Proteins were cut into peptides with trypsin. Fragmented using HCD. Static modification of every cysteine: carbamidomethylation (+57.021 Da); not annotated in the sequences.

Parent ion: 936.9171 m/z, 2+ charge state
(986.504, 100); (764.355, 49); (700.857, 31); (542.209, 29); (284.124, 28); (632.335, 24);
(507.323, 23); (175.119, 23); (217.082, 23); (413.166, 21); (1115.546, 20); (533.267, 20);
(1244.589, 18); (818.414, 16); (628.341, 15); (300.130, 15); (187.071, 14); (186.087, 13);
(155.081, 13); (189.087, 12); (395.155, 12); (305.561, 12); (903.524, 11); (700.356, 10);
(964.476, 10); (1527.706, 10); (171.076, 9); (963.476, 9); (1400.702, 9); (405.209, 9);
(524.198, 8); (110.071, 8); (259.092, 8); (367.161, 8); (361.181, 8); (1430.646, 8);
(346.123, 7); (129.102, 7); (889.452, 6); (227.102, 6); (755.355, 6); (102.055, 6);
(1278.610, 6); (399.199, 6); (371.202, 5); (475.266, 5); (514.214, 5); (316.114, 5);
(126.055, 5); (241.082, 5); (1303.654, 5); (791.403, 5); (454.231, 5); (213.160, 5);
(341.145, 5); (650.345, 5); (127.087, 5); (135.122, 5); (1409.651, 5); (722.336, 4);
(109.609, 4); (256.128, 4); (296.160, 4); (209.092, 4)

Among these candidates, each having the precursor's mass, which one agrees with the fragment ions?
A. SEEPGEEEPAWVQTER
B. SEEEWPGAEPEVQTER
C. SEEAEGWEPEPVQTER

A, sequence SEEPGEEEPAWVQTER.

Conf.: 0.99
Fragment matches: 102.06: imm. E; 127.09: internal-PG-CO; 155.08: internal-PG; 175.12: y1; 187.07: internal-GE; 189.09: a2; 209.09: internal-EP-H2O; 217.08: b2; 227.10: internal-EP; 241.08: internal-EE-H2O; 259.09: internal-EE; 284.12: internal-EPG; 316.11: internal-GEE; 346.12: b3; 405.21: y3; 413.17: internal-EEPG; 533.27: y4; 542.21: internal-PGEEE; 632.34: y5; 755.36: y13-H2O^2+; 764.36: y13^2+; 818.41: y6; 889.45: y7; 986.50: y8; 1115.55: y9; 1244.59: y10; 1430.65: y12; 1527.71: y13